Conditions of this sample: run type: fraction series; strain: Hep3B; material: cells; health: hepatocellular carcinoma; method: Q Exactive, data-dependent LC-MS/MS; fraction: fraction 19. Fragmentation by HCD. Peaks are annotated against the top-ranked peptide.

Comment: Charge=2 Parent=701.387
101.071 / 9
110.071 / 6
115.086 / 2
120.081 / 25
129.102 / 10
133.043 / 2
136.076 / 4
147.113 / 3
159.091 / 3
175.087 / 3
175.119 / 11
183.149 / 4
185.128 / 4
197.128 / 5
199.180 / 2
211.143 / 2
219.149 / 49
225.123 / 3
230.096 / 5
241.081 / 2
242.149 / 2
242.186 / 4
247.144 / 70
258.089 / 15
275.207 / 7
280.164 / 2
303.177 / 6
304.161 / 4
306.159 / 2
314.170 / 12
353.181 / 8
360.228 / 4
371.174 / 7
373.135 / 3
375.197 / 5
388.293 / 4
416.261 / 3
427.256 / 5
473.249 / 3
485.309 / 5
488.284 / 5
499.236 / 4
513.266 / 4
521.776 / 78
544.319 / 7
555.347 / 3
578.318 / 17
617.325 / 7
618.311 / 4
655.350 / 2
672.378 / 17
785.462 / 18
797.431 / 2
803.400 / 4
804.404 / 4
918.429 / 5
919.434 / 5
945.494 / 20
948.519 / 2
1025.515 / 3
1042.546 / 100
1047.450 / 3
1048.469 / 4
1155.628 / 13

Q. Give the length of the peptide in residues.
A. 11 amino acid residues.

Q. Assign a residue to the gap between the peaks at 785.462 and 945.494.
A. Measured gap 160.032 versus residue mass 160.031: a match to cysteine (C) with carbamidomethylation.

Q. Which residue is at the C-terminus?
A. Arginine, symbol R.

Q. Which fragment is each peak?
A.
175.119 → y1 +R
303.177 → y2 +Q
416.261 → y3 +I
544.319 → y4 +Q
672.378 → y5 +Q
785.462 → y6 +I
945.494 → y7 +C(+57.02)
473.249 → y7^2
1042.546 → y8 +P
521.776 → y8^2
1155.628 → y9 +L
578.318 → y9^2
247.144 → b2 +FV
360.228 → b3 +L
655.350 → y5-17
1025.515 → y8-17
513.266 → y8-17^2
219.149 → a2
183.149 → int. LP-28
211.143 → int. LP
230.096 → int. PC(+57.02)-28
242.149 → int. IQ
258.089 → int. PC(+57.02)
371.174 → int. LPC(+57.02)
499.236 → int. PC(+57.02)IQ
101.071 → immonium Q
120.081 → immonium F
133.043 → immonium C(cam)

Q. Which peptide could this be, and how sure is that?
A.
- FVLPC(+57.02)IQQIQR (99%)

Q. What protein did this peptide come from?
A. Flotillin-1 (FLOT1, O75955), residues 30 to 40.